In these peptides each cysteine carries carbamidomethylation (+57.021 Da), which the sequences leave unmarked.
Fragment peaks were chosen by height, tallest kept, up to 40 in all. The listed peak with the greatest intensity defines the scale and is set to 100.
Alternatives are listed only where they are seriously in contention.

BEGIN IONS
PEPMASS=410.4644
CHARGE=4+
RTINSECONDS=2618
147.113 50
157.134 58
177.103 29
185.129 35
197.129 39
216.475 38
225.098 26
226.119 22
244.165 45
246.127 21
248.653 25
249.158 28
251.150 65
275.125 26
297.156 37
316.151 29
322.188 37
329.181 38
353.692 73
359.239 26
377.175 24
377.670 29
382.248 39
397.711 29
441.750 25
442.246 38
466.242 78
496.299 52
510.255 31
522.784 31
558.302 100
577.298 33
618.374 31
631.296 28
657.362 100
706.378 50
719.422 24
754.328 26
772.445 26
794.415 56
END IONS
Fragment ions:
359.239	y3 +LAR
496.299	y4 +H
248.653	y4++
772.445	y6 +YL
442.246	y7-NH3++
Best hit: LSHDGTGAQYLHLAR (prob. 0.60); else other (prob. 0.40)
Observed mass: 1637.828 Da

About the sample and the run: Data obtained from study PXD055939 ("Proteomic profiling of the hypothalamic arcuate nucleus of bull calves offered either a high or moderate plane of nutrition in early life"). The origin of the sample is Bos taurus. Experimental condition: material: hypothalamic arcuate nucleus. Protease used: trypsin. The measurements used Q Exactive HF as the mass spectrometer and HCD for fragmentation.